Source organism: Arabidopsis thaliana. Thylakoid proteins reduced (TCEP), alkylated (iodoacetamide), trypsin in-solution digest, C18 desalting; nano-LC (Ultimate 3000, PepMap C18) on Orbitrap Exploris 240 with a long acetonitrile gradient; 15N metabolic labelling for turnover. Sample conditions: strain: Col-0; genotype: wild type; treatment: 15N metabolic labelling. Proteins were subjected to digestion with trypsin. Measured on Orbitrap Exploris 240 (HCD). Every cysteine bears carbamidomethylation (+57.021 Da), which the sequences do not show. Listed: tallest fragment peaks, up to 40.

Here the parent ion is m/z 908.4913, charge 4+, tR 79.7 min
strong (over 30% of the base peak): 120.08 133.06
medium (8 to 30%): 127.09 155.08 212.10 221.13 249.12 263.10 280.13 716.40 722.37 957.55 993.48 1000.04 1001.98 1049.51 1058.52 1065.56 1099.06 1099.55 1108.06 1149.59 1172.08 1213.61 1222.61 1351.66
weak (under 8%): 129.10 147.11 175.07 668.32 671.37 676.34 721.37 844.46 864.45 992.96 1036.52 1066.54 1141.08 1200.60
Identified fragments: 147.11 -> y1+ +K; 716.40 -> y6+; 844.46 -> y7+ +Q; 957.55 -> y8+ +I; 1000.04 -> b20++; 1065.56 -> b21++ +M; 129.10 -> y1-H2O+; 120.08 -> immonium F
Possible sequences:
* KAPISVWTTVKPFVN[+0.9840]GGASGMLATCVIQPIDMIK [40%]
Precursor neutral mass: 3629.936 Da